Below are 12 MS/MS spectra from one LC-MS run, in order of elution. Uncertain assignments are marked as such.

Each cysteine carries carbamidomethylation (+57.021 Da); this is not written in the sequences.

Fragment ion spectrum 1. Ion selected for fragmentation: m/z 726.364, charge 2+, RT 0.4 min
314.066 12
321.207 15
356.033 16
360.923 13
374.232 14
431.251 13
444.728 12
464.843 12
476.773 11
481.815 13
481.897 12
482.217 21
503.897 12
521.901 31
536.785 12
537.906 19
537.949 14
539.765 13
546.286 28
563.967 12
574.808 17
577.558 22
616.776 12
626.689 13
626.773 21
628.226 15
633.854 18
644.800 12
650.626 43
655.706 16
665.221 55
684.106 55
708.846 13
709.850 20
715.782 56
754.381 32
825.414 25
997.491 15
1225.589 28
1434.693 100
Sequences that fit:
1) QVAEAQAAHDGVQK	60%
Labelled peaks: 546.286 = y5 | 754.381 = y7 | 825.414 = y8 | 482.217 = b5-NH3 | 444.728 = b9-H2O++ | 644.800 = b13-NH3++

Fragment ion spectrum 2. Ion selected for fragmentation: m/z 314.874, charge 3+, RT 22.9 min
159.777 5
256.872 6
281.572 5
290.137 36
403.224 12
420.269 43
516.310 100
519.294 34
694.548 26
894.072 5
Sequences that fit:
1) VKKALQQK	80%
Labelled peaks: 403.224 = y3 | 516.310 = y4

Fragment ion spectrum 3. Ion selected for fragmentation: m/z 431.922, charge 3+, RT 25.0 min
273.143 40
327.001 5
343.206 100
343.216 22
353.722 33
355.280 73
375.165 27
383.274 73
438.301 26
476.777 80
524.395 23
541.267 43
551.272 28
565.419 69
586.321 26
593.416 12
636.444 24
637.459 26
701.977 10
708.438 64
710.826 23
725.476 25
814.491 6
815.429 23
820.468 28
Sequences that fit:
1) LRLPLDKDPAR	90%
Protein match: Plectin (Plec, Q9QXS1)
Labelled peaks: 343.206 = y3 | 586.321 = y5 | 383.274 = b3 | 593.416 = b5 | 708.438 = b6 | 355.280 = a3

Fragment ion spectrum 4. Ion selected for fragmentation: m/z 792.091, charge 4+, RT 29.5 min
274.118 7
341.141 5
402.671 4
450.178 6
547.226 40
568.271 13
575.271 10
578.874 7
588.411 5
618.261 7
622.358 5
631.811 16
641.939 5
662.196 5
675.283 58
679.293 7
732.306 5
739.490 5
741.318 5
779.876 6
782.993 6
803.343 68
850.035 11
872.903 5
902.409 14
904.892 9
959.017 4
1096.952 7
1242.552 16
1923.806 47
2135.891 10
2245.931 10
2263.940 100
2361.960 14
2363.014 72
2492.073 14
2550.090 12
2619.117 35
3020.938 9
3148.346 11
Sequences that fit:
1) RPSAPIHETCIPCECDPDGAVQGAPCDR	90%
Protein match: Laminin subunit beta-3 (Lamb3, Q61087)
Labelled peaks: 450.178 = y3 | 547.226 = y4 | 274.118 = y4++ | 618.261 = y5 | 675.283 = y6 | 803.343 = y7 | 902.409 = y8 | 1242.552 = y12 | 679.293 = y13++ | 622.358 = b6 | 575.271 = b10++ | 631.811 = b11++ | 904.892 = b15++ | 1923.806 = b16 | 641.939 = b16+++ | 2135.891 = b18 | 1096.952 = b19++ | 2263.940 = b20 | 2363.014 = b21 | 850.035 = b23+++ | 2619.117 = b24 | 2245.931 = b20-H2O | 341.141 = internal PDGA | 568.271 = internal PDGAVQ

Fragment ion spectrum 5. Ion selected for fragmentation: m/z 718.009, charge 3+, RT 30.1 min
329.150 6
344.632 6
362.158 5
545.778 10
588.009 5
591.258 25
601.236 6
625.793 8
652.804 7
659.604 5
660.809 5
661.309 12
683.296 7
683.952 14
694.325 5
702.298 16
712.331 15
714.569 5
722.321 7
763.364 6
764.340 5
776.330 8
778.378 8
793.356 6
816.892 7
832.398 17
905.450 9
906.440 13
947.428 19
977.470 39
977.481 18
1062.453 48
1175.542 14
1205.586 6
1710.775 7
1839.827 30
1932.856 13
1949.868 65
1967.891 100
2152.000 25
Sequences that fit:
1) ALQEAHQQALDDLQAEEDK	99%
Labelled peaks: 591.258 = y5 | 832.398 = y7 | 947.428 = y8 | 1062.453 = y9 | 1175.542 = y10 | 1710.775 = y15 | 1839.827 = y16 | 1967.891 = y17 | 694.325 = y18+++ | 778.378 = b7 | 906.440 = b8 | 977.481 = b9 | 545.778 = b10++ | 1205.586 = b11 | 660.809 = b12++ | 816.892 = b15++ | 702.298 = y6-NH3 | 1949.868 = y17-H2O | 712.331 = p-NH3+++ | 2152.000 = p

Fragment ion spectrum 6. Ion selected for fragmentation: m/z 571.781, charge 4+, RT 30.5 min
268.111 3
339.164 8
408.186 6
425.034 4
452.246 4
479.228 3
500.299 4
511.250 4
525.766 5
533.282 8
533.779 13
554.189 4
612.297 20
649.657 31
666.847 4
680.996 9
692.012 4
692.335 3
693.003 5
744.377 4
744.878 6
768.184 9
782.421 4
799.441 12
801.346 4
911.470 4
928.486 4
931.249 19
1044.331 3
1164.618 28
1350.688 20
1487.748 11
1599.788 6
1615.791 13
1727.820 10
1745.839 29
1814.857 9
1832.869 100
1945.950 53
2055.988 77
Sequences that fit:
1) [-17.0265]-QVQLSEEHWVHESGRPVQR	99%
Protein match: Basement membrane-specific heparan sulfate proteoglycan core protein (Hspg2, Q05793)
Labelled peaks: 799.441 = y7 | 928.486 = y8 | 533.282 = y9++ | 1164.618 = y10 | 1350.688 = y11 | 1487.748 = y12 | 744.377 = y12++ | 1745.839 = y14 | 1832.869 = y15 | 1945.950 = y16 | 692.012 = y17+++ | 339.164 = b3 | 452.246 = b4 | 782.421 = y7-NH3 | 911.470 = y8-NH3 | 666.847 = y11-H2O++ | 1599.788 = y13-NH3 | 1727.820 = y14-H2O | 1814.857 = y15-H2O | 2055.988 = y17-H2O | 744.878 = y12++ 13C

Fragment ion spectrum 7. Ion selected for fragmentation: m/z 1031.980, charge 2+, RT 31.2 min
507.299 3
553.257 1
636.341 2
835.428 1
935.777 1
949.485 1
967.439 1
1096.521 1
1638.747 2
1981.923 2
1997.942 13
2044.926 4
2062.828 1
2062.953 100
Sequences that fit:
1) [-17.0265]-QLAEGASQQAM[+15.9949]NAQEGFKR	90%
Protein match: Laminin subunit beta-3 (Lamb3, Q61087)
Labelled peaks: 507.299 = y4 | 636.341 = y5 | 835.428 = y7 | 949.485 = y8 | 1096.521 = y9 | 1638.747 = y15 | 553.257 = b6 | 967.439 = b10 | 2062.953 = p

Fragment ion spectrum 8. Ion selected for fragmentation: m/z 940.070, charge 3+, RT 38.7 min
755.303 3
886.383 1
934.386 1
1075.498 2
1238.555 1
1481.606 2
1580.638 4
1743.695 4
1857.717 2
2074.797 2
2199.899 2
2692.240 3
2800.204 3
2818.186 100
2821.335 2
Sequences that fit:
1) YPVCVACHSCFQAYDTDLQEQAR	60%
Labelled peaks: 1075.498 = y9 | 1238.555 = y10 | 2199.899 = y18 | 755.303 = b12++ | 1580.638 = b13 | 1743.695 = b14 | 2074.797 = b17 | 934.386 = p-NH3+++ | 2818.186 = p

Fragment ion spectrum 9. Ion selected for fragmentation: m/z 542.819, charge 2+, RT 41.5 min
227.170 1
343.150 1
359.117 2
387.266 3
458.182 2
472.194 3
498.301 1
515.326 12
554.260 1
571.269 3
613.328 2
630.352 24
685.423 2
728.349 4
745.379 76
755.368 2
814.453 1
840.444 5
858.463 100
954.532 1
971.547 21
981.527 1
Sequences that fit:
1) LLIDDQVLR	99%
Protein match: Laminin subunit alpha-3 (Lama3, Q61789)
Labelled peaks: 387.266 = y3 | 515.326 = y4 | 630.352 = y5 | 745.379 = y6 | 858.463 = y7 | 971.547 = y8 | 227.170 = b2 | 498.301 = y4-NH3 | 613.328 = y5-NH3 | 728.349 = y6-NH3 | 840.444 = y7-H2O | 359.117 = internal DDQ | 458.182 = internal DDQV

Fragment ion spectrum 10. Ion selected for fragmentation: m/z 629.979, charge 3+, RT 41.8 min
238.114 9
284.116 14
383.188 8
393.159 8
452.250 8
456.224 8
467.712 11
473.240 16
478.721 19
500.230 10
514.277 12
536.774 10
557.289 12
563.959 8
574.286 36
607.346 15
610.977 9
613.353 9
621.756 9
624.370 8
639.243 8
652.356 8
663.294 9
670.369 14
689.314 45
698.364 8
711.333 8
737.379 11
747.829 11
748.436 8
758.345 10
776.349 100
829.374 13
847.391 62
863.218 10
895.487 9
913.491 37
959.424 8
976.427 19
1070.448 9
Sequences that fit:
1) LTLGEVGLEEASDTGSGPR	99%
Protein match: Laminin subunit alpha-3 (Lama3, Q61789)
Labelled peaks: 473.240 = y5 | 574.286 = y6 | 689.314 = y7 | 776.349 = y8 | 847.391 = y9 | 976.427 = y10 | 514.277 = b5 | 613.353 = b6 | 670.369 = b7 | 456.224 = y5-NH3 | 758.345 = y8-H2O | 829.374 = y9-H2O | 652.356 = b7-H2O

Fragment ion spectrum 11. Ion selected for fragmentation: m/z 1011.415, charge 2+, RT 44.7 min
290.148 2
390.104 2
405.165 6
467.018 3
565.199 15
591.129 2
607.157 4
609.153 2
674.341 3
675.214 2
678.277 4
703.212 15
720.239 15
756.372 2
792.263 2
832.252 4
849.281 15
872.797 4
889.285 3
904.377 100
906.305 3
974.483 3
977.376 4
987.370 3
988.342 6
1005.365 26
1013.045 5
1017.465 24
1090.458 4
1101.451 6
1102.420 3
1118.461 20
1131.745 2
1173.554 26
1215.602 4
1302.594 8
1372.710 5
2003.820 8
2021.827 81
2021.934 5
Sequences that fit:
1) GCDCNLEGVLPEICDDR	99%
Protein match: Laminin subunit alpha-3 (Lama3, Q61789)
Labelled peaks: 290.148 = y2 | 405.165 = y3 | 565.199 = y4 | 678.277 = y5 | 904.377 = y7 | 1017.465 = y8 | 1173.554 = y10 | 1302.594 = y11 | 607.157 = b5 | 720.239 = b6 | 849.281 = b7 | 906.305 = b8 | 1005.365 = b9 | 1118.461 = b10 | 703.212 = b6-NH3 | 832.252 = b7-NH3 | 889.285 = b8-NH3 | 987.370 = b9-H2O | 988.342 = b9-NH3 | 977.376 = a9 | 1090.458 = a10 | 2021.827 = p | 390.104 = internal DCN

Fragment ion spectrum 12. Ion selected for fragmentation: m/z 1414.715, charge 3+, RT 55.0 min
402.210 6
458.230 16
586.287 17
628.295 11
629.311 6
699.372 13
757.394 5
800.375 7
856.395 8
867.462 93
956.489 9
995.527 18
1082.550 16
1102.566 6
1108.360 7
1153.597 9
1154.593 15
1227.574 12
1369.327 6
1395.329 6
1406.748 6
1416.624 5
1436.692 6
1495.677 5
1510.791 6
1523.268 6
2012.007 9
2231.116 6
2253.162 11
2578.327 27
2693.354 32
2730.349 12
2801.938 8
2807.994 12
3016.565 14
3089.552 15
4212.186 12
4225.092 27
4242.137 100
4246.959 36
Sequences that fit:
1) YTLSYTAGPQGSPLLDPDIQITGNNIM[+15.9949]LVASQPALQGPER	90%
Protein match: Basement membrane-specific heparan sulfate proteoglycan core protein (Hspg2, Q05793)
Labelled peaks: 458.230 = y4 | 586.287 = y5 | 699.372 = y6 | 867.462 = y8 | 995.527 = y9 | 1082.550 = y10 | 1153.597 = y11 | 2012.007 = y19 | 2253.162 = y21 | 2578.327 = y24 | 2693.354 = y25 | 3016.565 = y28 | 628.295 = b5 | 800.375 = b7 | 1436.692 = b14 | 2231.116 = b21 | 2730.349 = b26 | 3089.552 = b29 | 4242.137 = p

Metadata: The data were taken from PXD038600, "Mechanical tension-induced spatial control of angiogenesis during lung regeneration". Origin (species): Mus musculus. Decellularized lung ECM solubilized in SDS/Tris/DTT, sonicated, cleaned by stacking gel, 200 µg protein reduced, alkylated, trypsin-digested, C18-desalted; LC-MS/MS on Q Exactive HF. Sample conditions: strain: C57BL/6; material: lung; extract: extracellular matrix. Digested with trypsin. Instrument: Q Exactive HF.